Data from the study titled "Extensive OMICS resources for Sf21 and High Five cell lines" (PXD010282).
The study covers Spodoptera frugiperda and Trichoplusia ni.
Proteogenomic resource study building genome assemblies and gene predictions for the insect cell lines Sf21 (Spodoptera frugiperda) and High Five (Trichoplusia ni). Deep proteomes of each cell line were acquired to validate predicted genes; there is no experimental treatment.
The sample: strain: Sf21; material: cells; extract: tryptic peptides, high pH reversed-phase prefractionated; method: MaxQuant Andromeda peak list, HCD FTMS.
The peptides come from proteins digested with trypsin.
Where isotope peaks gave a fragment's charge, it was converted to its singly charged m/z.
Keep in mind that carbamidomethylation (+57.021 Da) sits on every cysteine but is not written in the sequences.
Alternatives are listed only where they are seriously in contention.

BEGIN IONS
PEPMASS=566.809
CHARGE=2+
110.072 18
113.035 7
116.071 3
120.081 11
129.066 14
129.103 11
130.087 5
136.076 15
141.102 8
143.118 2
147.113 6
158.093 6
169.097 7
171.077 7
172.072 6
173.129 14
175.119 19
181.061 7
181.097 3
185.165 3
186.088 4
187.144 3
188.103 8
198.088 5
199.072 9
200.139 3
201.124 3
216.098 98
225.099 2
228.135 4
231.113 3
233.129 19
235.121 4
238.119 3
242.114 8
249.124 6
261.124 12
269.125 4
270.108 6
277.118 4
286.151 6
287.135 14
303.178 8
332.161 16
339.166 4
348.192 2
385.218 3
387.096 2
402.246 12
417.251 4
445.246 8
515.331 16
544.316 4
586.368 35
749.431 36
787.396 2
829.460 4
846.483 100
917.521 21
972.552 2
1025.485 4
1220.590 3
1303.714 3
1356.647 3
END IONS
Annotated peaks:
846.48  y7
216.10  b2
749.43  y6
586.37  y5
917.52  y8
233.13  internal PY-CO
175.12  y1
332.16  internal APY
515.33  y4
136.08  Imm-Y
287.14  b3
261.12  internal PY
402.25  y3
199.07  b2-NH3
445.25  internal PYAL
303.18  y2
141.10  internal AP-CO
188.10  a2
169.10  internal AP
286.15  y2-NH3
270.11  b3-NH3
158.09  y1-NH3
198.09  b2-H2O
269.13  b3-H2O
829.46  y7-NH3
228.14  internal VQ
544.32  internal PYALV
186.09  internal NA
385.22  y3-NH3
200.14  internal VQ-CO
348.19  internal YAL
Best hit: TNAPYALVQR, probability 0.99
Molecular formula: C50H81N15O15; Calculated mass: 1131.6037 Da; Intensity explained: 74%; Cleavages seen: 8 of 9; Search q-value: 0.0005; From protein: MOG interacting and ectopic P-granules protein 1 (LOC118274644, A0A2H1V2N8); Measured neutral mass: 1131.603 Da; Order taken from the database: T1-N2